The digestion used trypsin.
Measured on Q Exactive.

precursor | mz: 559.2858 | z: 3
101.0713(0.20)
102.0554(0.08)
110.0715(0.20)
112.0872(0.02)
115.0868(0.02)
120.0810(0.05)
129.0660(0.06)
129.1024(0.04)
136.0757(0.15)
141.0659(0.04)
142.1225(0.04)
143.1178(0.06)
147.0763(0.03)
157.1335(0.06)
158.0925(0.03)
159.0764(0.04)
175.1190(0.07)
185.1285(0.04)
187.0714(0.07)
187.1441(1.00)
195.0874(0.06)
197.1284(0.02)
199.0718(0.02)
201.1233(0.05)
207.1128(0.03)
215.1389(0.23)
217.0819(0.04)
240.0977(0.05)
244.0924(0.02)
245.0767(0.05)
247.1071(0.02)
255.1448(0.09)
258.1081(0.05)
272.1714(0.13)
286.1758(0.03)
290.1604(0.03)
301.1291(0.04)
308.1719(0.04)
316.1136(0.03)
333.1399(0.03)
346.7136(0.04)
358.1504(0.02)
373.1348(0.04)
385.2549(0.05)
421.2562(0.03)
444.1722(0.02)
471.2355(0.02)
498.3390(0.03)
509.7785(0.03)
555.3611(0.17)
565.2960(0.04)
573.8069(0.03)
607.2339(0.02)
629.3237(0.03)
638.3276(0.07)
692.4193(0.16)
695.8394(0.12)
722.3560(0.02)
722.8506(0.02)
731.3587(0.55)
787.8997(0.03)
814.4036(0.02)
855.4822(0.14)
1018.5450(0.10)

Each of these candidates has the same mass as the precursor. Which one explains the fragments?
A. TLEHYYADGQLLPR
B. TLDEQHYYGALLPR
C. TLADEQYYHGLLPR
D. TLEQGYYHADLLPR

Candidate C, TLADEQYYHGLLPR. The b and y ions that match come to 7 for A, 7 for B, 17 for C and 7 for D.

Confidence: 99%
Labelled peaks: 187.1441 is a2+; 731.3587 is y12++; 215.1389 is b2+; 110.0715 is immonium H; 101.0713 is immonium Q; 555.3611 is y5+; 692.4193 is y6+; 136.0757 is immonium Y; 855.4822 is y7+; 272.1714 is y2+; 695.8394 is y11++; 1018.5450 is y8+; 255.1448 is y2-NH3+; 102.0554 is immonium E; 638.3276 is y10++; 175.1190 is y1+; 187.0714 is int(AD); 157.1335 is int(LA-CO); 195.0874 is int(HG); 245.0767 is int(DE); 240.0977 is int(EQ-H2O); 258.1081 is int(EQ); 385.2549 is y3+; 308.1719 is int(HGL); 301.1291 is int(YH); 159.0764 is int(AD-CO); 373.1348 is int(DEQ); 217.0819 is int(DE-CO); 185.1285 is int(LA); 565.2960 is y9-NH3++; 346.7136 is y6++; 787.8997 is y13++; 158.0925 is y1-NH3+; 316.1136 is int(ADE); 573.8069 is y9++; 629.3237 is y10-H2O++; 509.7785 is y8++; 421.2562 is int(HGLL); 498.3390 is y4+; 286.1758 is b3+; 358.1504 is int(YHG); 444.1722 is int(ADEQ); 197.1284 is b2-H2O+; 722.8506 is y12-NH3++; 471.2355 is int(YHGL); 112.0872 is immonium R-NH3; 722.3560 is y12-H2O++